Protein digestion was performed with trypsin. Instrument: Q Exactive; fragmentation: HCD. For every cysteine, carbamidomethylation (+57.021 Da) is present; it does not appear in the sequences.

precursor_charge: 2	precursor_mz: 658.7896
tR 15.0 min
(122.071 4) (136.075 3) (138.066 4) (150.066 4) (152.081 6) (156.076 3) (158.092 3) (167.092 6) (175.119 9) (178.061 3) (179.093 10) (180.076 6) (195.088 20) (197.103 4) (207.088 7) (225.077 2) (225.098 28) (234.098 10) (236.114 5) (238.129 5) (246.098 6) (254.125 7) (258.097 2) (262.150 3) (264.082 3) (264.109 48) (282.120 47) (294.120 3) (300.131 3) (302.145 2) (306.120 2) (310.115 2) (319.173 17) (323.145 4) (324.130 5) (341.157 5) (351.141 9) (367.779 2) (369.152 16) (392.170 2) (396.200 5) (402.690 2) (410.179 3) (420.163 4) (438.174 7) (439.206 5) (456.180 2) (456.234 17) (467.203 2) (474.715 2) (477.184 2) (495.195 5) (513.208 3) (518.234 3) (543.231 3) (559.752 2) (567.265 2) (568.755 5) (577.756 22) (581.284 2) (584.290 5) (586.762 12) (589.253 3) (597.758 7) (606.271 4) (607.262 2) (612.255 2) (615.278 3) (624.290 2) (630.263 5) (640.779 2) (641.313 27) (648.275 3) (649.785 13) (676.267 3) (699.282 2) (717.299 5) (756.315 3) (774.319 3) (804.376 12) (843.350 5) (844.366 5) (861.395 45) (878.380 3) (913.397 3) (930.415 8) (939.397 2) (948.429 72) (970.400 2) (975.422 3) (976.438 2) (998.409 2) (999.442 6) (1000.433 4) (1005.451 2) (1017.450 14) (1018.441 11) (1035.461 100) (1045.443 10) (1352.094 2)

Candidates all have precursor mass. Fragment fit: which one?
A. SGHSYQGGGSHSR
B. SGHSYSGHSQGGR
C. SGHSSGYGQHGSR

Answer: C

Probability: 0.99
Fragment assignments: 175.119 -> y1 +R, 262.150 -> y2 +S, 319.173 -> y3 +G, 456.234 -> y4 +H, 584.290 -> y5 +Q, 641.313 -> y6 +G, 804.376 -> y7 +Y, 402.690 -> y7++, 861.395 -> y8 +G, 948.429 -> y9 +S, 474.715 -> y9++, 1035.461 -> y10 +S, 518.234 -> y10++, 586.762 -> y11++ +H, 615.278 -> y12++ +G, 282.120 -> b3 +SGH, 369.152 -> b4 +S, 456.180 -> b5 +S, 513.208 -> b6 +G, 676.267 -> b7 +Y, 998.409 -> b10 +GQH, 158.092 -> y1-NH3, 302.145 -> y3-NH3, 439.206 -> y4-NH3, 567.265 -> y5-NH3, 624.290 -> y6-NH3, 844.366 -> y8-NH3, 930.415 -> y9-H2O, 1017.450 -> y10-H2O, 1018.441 -> y10-NH3, 577.756 -> y11-H2O++, 606.271 -> y12-H2O++, 264.109 -> b3-H2O, 351.141 -> b4-H2O, 438.174 -> b5-H2O, 495.195 -> b6-H2O, 843.350 -> b9-H2O, 254.125 -> a3, 341.157 -> a4, 648.275 -> a7, 649.785 -> precursor-H2O++, 167.092 -> internal GH-CO, 195.088 -> internal GH, 197.103 -> internal HS-CO, 207.088 -> internal HS-H2O, 225.098 -> internal HS, 323.145 -> internal GQH, 410.179 -> internal QHGS, 136.075 -> Imm-Y